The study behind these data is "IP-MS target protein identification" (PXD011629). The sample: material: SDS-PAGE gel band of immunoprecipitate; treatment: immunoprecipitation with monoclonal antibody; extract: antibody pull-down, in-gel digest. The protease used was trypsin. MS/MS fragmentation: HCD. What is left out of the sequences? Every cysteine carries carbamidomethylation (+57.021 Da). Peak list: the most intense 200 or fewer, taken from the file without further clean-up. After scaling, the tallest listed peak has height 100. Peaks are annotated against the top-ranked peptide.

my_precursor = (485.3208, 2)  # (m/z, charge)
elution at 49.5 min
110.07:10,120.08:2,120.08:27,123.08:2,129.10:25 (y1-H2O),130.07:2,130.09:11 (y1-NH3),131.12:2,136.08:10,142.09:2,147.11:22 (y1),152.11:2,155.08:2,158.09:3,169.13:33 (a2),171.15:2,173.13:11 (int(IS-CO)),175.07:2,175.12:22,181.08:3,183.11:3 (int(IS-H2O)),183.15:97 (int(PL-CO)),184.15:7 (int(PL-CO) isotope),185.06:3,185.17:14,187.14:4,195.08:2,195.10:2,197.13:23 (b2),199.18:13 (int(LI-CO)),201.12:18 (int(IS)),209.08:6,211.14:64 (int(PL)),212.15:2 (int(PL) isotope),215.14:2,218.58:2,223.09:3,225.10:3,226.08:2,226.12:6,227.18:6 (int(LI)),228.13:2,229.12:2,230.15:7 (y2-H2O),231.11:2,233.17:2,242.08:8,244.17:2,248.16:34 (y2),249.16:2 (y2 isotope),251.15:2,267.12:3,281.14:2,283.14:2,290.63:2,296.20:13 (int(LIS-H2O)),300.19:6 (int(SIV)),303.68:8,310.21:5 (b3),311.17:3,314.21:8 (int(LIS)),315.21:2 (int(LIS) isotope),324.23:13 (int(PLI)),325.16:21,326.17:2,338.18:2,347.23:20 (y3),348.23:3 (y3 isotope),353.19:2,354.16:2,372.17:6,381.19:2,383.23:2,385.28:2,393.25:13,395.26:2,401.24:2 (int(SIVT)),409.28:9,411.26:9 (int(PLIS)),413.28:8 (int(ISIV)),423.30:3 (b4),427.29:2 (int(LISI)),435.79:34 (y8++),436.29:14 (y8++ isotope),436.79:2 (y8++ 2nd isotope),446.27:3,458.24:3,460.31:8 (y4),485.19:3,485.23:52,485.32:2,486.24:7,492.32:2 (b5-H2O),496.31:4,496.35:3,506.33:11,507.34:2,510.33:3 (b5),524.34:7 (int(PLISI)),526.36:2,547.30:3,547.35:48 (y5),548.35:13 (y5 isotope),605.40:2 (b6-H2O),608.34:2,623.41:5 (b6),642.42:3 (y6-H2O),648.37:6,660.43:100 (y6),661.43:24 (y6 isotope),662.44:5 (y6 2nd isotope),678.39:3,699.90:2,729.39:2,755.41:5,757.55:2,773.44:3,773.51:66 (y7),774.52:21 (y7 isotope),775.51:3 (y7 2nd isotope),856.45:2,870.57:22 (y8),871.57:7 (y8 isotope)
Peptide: VPLISIVTK (0.99)
PTMs: none | Chemical formula: C46H84N10O12 | Theoretical neutral mass: 968.6270 Da | Precursor error: +0.0 ppm | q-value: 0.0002 | Stretches of unproven order: none